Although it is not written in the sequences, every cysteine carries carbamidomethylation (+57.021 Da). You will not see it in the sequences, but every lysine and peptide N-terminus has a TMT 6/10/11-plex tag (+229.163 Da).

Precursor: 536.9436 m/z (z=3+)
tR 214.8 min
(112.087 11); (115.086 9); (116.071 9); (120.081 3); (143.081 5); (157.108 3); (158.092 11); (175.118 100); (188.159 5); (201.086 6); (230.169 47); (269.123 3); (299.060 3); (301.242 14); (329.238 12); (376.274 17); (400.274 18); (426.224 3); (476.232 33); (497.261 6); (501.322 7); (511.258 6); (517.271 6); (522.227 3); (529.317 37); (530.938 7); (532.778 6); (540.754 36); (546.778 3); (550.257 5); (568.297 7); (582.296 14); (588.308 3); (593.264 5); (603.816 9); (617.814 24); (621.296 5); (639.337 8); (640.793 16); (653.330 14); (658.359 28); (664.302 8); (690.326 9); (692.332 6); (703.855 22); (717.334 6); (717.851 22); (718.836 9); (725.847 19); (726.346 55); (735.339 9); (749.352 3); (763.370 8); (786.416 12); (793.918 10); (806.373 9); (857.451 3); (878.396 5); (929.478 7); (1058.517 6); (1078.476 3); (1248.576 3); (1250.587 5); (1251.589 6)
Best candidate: none found
Measured neutral mass: 1607.809 Da

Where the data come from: Organism: Chlamydomonas reinhardtii. Recorded for this sample: method: TMT 6-plex, Q Exactive Plus. Cleavage enzyme: trypsin. Fragmentation: HCD.